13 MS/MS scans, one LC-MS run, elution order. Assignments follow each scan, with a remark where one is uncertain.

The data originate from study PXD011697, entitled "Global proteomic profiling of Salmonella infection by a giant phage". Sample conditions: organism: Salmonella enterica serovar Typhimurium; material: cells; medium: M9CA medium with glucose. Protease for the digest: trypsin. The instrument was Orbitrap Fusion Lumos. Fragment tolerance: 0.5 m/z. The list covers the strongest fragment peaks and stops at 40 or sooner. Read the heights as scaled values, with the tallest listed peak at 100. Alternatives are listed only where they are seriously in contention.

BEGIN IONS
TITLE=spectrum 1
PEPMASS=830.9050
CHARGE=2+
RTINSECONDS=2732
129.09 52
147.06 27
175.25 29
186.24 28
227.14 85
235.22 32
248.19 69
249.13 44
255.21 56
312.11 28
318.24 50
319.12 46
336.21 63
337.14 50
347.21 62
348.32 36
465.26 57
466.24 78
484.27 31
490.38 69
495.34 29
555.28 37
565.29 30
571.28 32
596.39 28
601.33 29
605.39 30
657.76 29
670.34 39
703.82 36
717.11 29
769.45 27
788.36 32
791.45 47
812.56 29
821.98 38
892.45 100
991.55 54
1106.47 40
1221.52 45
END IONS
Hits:
1) (+26.02)-VEGKDDVTGEDLTTR [0.85]
Modifications: an acetaldehyde adduct on the N-terminus
Cleavages seen: 10 of 14
Peak identities: y1 = 175.25, a2 = 227.14, b2 = 255.21, b3 = 312.11, y4 = 490.38, b5 = 555.28, y5 = 605.39, b6 = 670.34, y13++ = 703.82, b7 = 769.45, y7 = 791.45, parent-H2O++ = 821.98, y8 = 892.45, y9 = 991.55, y10 = 1106.47, y11 = 1221.52

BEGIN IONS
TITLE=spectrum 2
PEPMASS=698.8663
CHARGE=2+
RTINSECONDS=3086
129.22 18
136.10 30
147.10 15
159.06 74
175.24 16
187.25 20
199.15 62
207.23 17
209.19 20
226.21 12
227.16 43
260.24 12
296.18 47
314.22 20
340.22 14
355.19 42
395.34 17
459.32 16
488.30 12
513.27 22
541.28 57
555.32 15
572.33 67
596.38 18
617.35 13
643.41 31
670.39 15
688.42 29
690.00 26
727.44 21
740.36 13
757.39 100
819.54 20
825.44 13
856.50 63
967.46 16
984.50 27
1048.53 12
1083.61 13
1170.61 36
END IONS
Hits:
1) (+26.02)-VTSVQEMHAQIK [0.85]
Modifications: an acetaldehyde adduct on the N-terminus
Cleavages seen: 9 of 11
Peak identities: y1 = 147.10, a2 = 199.15, b2-H2O = 209.19, b2 = 227.16, y2 = 260.24, b3-H2O = 296.18, b3 = 314.22, b4-H2O = 395.34, y4 = 459.32, a5 = 513.27, b5 = 541.28, y5 = 596.38, b6 = 670.39, parent-H2O++ = 690.00, y6 = 727.44, y7 = 856.50, y8-NH3 = 967.46, y8 = 984.50, y9 = 1083.61, y10 = 1170.61

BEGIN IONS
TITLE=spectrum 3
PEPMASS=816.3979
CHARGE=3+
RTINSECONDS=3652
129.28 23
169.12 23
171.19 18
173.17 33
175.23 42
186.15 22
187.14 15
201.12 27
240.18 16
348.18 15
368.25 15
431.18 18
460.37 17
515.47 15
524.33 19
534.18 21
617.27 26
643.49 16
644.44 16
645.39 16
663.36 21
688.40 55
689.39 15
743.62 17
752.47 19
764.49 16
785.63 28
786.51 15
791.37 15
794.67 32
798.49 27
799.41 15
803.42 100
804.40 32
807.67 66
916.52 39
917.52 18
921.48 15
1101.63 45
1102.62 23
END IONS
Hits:
1) TVM(+15.99)DAEQQQLSVGQIN(+0.98)GSQLQR [0.90]
Modifications: oxidation on M3 and deamidation on N16
Elemental formula: C99H167N31O39S
Cleavages seen: 12 of 21
Peak identities: a2 = 173.17, y1 = 175.23, b2 = 201.12, b3 = 348.18, b8++ = 460.37, b9++ = 524.33, b5 = 534.18, b6 = 663.36, y6 = 688.40, y6 M+1 = 689.39, b7 = 791.37, y7 = 803.42, y7 M+1 = 804.40, y8 = 916.52, y8 M+1 = 917.52, y10 = 1101.63, y10 M+1 = 1102.62

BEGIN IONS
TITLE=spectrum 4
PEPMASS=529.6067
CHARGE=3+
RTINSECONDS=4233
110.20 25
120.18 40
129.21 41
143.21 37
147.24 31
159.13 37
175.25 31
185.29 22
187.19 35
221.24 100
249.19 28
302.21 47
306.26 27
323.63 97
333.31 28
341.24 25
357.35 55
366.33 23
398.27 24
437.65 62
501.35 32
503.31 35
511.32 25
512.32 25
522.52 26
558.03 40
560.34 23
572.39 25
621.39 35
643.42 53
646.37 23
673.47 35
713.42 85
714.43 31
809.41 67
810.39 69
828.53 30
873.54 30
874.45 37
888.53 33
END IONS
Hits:
1) GHQ(+0.98)HANLDPLGLWK [0.55]
2) GHQHAN(+0.98)LDPLGLWK [0.35]
Peak identities (best match): Imm-H = 110.20, y1-H2O = 129.21, y1 = 147.24, Imm-W = 159.13, b3-H2O = 306.26, b6++ = 323.63, y2 = 333.31, y6++ = 357.35, b8++ = 437.65, y4 = 503.31, b6 = 646.37, y6 = 713.42, y6 M+1 = 714.43, y7 = 828.53, b8 = 874.45

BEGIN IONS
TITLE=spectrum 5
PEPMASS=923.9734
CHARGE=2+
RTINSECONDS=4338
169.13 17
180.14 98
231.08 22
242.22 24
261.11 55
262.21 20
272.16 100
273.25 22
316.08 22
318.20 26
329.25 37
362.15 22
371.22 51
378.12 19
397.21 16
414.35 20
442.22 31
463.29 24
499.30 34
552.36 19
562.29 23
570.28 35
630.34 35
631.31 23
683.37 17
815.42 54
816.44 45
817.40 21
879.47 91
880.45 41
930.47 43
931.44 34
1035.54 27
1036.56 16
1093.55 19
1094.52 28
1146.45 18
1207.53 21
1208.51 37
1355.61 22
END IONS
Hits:
1) AAADLQLQ(+0.98)GVPAM(+15.99)FVNGK [0.55]
2) AAADLQLQGVPAM(+15.99)FVN(+0.98)GK [0.20]
3) AAADLQLQGVPAM(+15.99)FVNGK picked at isotope +1 [0.10]
Peak identities (best match): y3 = 318.20, b4 = 329.25, a5 = 414.35, b5 = 442.22, b6-H2O = 552.36, b6 = 570.28, b7 = 683.37, y8 = 879.47, y8 M+1 = 880.45, y10 = 1035.54, y10 M+1 = 1036.56

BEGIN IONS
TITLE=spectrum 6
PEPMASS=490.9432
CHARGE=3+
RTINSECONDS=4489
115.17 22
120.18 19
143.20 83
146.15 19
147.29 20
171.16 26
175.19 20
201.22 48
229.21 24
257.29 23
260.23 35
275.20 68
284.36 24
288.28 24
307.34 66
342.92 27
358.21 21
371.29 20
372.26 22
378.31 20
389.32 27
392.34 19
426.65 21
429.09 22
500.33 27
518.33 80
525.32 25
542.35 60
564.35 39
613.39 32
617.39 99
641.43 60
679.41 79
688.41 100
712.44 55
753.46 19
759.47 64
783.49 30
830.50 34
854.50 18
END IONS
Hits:
1) GIDK(+57.02)AVAAAVEELK [0.65]
Peak identities: a2 = 143.20, y1 = 147.29, b2 = 171.16, y2 = 260.23, y3-H2O or y7-H2O++ = 371.29, y3-NH3 = 372.26, y3 = 389.32, b8++ = 392.34, y4-H2O = 500.33, y4 = 518.33, b5-NH3 = 525.32, b5 = 542.35, y5 = 617.39, b6 = 641.43, y6 = 688.41, b7 = 712.44, y7 = 759.47, b8 = 783.49, y8 = 830.50, b9 = 854.50

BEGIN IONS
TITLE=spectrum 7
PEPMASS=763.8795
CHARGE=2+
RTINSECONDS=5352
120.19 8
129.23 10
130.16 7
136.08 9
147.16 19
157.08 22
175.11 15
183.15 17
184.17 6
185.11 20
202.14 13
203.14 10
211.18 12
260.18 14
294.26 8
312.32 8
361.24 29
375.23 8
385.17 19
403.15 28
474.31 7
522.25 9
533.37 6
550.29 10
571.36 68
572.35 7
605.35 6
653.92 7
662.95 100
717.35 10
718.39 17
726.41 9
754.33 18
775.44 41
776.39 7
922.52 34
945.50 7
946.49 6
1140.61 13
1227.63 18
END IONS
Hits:
1) SDPSW(+31.99)FGFPITLK [0.90]
Modifications: dioxidation on W5
Elemental formula: C73H103N15O21
Cleavages seen: 11 of 12
Peak identities: Imm-F = 120.19, y1 = 147.16, a2 = 175.11, b2-H2O = 185.11, y2 = 260.18, y3 = 361.24, y4 = 474.31, y5 = 571.36, y5 M+1 = 572.35, y11-H2O++ = 653.92, y11++ = 662.95, y6 = 718.39, y7 = 775.44, y7 M+1 = 776.39, y8 = 922.52, y9 = 1140.61, y10 = 1227.63

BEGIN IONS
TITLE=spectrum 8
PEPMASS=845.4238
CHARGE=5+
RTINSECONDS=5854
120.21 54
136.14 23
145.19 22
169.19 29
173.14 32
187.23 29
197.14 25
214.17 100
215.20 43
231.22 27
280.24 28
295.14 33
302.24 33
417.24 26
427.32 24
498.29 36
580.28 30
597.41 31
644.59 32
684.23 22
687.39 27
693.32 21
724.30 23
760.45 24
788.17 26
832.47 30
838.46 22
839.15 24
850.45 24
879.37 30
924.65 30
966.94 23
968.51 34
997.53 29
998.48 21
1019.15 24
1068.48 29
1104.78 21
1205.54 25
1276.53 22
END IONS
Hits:
1) FM(+31.99)AQMLTHISGDKPVTILTATSGDTGAAVAHAFYGLENVR [0.10]
2) FMAQM(+31.99)LTHISGDKPVTILTATSGDTGAAVAHAFYGLENVR [0.10]
3) FMAQM(+31.99)LTHLSGDKPVTILTATSGDTGAAVAHAFYGLENVR [0.10]
Peak identities (best match): Imm-F = 120.21, Imm-Y = 136.14, y6 = 687.39, y15++ = 788.17, y16++ or b7-NH3 = 838.46, y7 = 850.45, y18++ = 924.65, y8 = 997.53, y8 M+1 = 998.48, y9 = 1068.48, y22++ = 1104.78, y10 = 1205.54, y11 = 1276.53

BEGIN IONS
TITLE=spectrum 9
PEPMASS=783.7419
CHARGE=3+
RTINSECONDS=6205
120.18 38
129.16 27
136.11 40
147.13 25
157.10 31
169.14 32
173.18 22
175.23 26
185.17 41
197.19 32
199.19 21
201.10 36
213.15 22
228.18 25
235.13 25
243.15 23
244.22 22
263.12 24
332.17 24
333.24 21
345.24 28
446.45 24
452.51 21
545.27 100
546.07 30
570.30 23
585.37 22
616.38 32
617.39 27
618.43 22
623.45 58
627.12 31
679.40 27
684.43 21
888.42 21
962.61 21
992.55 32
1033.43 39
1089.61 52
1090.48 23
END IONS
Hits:
1) RLGVEEGM(+31.99)ELNPPIFDLFLK [0.40]
Peak identities: Imm-F = 120.18, a1 or y1-H2O = 129.16, y1 = 147.13, y2-NH3 = 243.15, y9++ = 545.27, b12++ = 679.40, b6 = 684.43, y16++ = 962.61, y8 = 992.55, b9 = 1033.43, y9 = 1089.61, y9 M+1 = 1090.48

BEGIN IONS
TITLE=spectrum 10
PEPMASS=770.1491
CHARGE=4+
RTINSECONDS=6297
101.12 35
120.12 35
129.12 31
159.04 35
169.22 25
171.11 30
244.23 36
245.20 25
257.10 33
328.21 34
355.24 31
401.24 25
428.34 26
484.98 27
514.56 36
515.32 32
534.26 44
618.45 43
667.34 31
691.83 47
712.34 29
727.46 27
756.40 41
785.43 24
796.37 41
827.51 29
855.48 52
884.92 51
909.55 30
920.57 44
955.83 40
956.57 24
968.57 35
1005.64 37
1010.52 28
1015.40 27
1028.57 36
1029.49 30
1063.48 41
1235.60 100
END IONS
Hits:
1) GAQATDIVVLVVAADDGVM(+15.99)PQTIEAIQHAK picked at isotope +1 [0.70]
Peak identities: a2 = 101.12, b2 = 129.12, b3 = 257.10, b4 = 328.21, y3 = 355.24, a5 = 401.24, b9++ = 428.34, b10++ = 484.98, y11++ = 618.45, y6 = 667.34, y12++ = 691.83, b15++ = 712.34, b8 = 756.40, y7 = 796.37, y15++ or a9 = 827.51, b9 = 855.48, y16++ = 884.92, y8 = 909.55, y17++ = 920.57, y18++ = 955.83, b10 = 968.57, y19++ = 1005.64, y9 = 1010.52, y11 = 1235.60

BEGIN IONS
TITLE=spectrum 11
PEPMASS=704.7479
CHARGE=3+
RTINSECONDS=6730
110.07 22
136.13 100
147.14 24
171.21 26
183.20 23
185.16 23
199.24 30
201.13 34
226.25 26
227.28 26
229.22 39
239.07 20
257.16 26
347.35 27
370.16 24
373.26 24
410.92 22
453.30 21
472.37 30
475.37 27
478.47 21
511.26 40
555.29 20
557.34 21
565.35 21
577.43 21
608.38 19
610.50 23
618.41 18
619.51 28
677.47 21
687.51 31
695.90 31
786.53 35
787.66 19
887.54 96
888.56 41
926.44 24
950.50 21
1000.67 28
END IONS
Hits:
1) (+26.02)-LNKEPIVEYLTSNIVLLK [0.85]
Modifications: an acetaldehyde adduct on the N-terminus
Cleavages seen: 10 of 17
Peak identities: Imm-Y = 136.13, y1 = 147.14, a2 = 226.25, y3 = 373.26, b7++ = 410.92, y4 = 472.37, b8++ = 475.37, b4 = 511.26, b5 = 608.38, y12-H2O++ = 687.51, y7 = 786.53, y7 M+1 = 787.66, y8 = 887.54, y8 M+1 = 888.56, y9 = 1000.67

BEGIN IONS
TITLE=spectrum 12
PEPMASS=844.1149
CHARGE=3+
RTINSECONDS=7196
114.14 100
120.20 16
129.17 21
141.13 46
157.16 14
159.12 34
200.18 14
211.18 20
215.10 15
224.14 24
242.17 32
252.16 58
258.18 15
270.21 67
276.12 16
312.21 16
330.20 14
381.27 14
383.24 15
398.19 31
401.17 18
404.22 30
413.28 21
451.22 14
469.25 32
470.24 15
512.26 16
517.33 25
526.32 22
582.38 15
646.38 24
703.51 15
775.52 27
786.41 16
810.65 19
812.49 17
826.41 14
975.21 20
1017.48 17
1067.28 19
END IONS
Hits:
1) (+42.01)-VQQAIDTITLLQM(+15.99)EIEELKEK [0.85]
Modifications: acetylation on the N-terminus and oxidation on M13
Elemental formula: C110H188N26O39S
Cleavages seen: 12 of 20
Peak identities: a1 = 114.14, y1-H2O = 129.17, a2 = 242.17, b2-H2O = 252.16, y2-H2O = 258.18, b2 = 270.21, y2 = 276.12, b3-NH3 = 381.27, b3 = 398.19, y3 = 404.22, b4-H2O = 451.22, b4 = 469.25, y4 = 517.33, b5 = 582.38, y5 = 646.38, y11++ = 703.51, y6 = 775.52, y13++ = 810.65, y16++ = 975.21, y8 = 1017.48, y18++ = 1067.28

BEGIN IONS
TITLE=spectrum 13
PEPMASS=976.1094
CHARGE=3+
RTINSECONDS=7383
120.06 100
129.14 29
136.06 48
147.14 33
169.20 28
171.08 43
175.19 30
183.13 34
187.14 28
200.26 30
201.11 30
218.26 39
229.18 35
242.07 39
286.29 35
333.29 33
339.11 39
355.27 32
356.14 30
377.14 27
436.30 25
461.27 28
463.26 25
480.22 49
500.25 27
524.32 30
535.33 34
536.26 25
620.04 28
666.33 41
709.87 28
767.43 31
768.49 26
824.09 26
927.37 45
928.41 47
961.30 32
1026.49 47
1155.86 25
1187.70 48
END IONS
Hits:
1) GTLGYTEDDVVSTDFNGEVC(+57.02)TSVFDAK [0.90]
Modifications: carbamidomethylation on C20
Elemental formula: C125H188N30O49S
Cleavages seen: 8 of 26
Peak identities: Imm-F = 120.06, y1-H2O = 129.14, Imm-Y = 136.06, y1 = 147.14, y2 = 218.26, y3 = 333.29, y4-NH3 = 463.26, y4 = 480.22, y6 = 666.33, y7 = 767.43, y8 = 927.37, y9 = 1026.49